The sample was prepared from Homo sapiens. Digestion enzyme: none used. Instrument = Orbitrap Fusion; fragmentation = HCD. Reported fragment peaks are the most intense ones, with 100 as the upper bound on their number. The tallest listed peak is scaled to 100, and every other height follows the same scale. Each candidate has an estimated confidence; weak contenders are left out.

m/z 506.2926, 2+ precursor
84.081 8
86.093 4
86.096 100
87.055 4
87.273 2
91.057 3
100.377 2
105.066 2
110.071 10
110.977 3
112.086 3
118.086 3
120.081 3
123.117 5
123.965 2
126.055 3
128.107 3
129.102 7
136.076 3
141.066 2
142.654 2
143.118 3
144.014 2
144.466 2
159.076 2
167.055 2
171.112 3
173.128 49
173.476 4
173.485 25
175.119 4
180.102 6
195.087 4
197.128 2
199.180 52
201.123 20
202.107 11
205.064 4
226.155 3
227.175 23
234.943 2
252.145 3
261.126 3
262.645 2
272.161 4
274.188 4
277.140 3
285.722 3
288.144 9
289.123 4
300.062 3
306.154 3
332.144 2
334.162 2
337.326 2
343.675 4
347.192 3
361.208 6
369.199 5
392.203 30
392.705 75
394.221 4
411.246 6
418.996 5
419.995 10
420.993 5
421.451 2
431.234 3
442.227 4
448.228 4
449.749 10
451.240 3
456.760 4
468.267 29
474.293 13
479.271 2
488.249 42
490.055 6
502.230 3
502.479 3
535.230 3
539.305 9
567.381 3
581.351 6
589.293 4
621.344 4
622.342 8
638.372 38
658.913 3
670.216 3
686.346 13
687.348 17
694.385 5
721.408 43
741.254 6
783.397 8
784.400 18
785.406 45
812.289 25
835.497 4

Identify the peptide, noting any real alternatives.
LIM(ox)GIGHRV
Estimated confidence: 0.99
Other candidates: none

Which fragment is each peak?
{"86.096": "immonium L/I", "110.071": "immonium H", "112.086": "immonium R-NH3", "118.086": "y1", "199.180": "a2", "227.175": "b2", "274.188": "y2", "394.221": "y3-NH3", "411.246": "y3", "431.234": "b4", "449.749": "y8^2", "451.240": "y4-NH3", "468.267": "y4", "474.293": "precursor-CH4SO^2", "581.351": "y5", "621.344": "y6-NH3", "638.372": "y6", "721.408": "y7-CH4SO", "785.406": "y7"}

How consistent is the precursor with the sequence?
The calculated value is m/z 506.2920, and the resulting error is +1.1 ppm.